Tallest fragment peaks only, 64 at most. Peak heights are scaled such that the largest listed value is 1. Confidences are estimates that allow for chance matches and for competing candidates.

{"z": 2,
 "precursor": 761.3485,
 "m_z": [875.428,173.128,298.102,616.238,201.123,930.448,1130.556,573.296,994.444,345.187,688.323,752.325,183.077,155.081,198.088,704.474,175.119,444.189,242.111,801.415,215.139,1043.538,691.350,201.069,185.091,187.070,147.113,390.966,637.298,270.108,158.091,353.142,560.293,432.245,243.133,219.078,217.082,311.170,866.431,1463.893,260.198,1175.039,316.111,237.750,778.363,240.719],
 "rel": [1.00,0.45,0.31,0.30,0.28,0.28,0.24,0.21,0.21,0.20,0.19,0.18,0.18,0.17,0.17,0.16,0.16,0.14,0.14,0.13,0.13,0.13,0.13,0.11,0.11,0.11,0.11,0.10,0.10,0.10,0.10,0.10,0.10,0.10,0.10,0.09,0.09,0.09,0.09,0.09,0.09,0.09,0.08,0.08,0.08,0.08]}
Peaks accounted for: 147.113 = y1 | 183.077 = b2-H2O | 260.198 = y2 | 298.102 = b3-H2O | 316.111 = b3 | 432.245 = y4 | 444.189 = int. PSMQ | 560.293 = y5 | 616.238 = int. PSMQGD | 688.323 = y13-NH3 2+ | 691.350 = y6 | 778.363 = y7 | 875.428 = y8
Proposed peptides:
  EADMSLPSMQGDLK [50%]
  EADMSIPSMQGDLK [50%]
Precursor neutral mass: 1520.682 Da

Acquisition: Species: Homo sapiens. Recorded for this sample: material: cells; extract: streptavidin pull-down of biotinylated proteins. Protease: trypsin. Instrument used: Q Exactive HF. Fragments with a clear isotope pattern were recalculated as singly charged ions.